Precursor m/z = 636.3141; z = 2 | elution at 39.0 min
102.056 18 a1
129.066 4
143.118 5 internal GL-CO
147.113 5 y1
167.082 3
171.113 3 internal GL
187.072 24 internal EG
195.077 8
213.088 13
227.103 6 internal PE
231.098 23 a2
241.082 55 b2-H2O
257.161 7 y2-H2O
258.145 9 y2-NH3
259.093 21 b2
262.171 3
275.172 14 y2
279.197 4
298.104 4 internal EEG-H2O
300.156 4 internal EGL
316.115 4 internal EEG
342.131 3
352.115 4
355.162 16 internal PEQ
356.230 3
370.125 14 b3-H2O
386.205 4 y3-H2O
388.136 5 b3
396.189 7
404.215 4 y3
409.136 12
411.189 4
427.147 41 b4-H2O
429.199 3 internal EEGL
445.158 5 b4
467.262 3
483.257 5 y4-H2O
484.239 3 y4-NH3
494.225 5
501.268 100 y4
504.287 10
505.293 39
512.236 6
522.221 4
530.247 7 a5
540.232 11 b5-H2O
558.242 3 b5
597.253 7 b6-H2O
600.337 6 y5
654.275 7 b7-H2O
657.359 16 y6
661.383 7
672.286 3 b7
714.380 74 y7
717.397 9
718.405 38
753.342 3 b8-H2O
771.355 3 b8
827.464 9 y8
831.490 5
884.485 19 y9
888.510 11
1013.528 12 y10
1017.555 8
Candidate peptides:
1. EEEGLGGVPEQK: firm, 99%
Mods: none | Theoretical neutral mass: 1270.6041 Da | Precursor mass error: +7.5 ppm | Share of listed intensity explained: 73% | Bond coverage: 10 of 11 | Protein: High affinity nerve growth factor receptor (NTRK1, P04629) | Protein positions: 163-174 | Taxon: Homo sapiens | Order taken from the database: none

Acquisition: Taxon: Homo sapiens. Sample details: strain: SH-SY5Y; material: cells; genotype: tetracycline-inducible TrkA expression, induced; treatment: NGF, unstimulated control (SILAC mix); method: Q Exactive, triple SILAC labelling; extract: TrkA interactome pull-down; silac time points: 0, 5, 10 min. MS/MS fragmentation: HCD.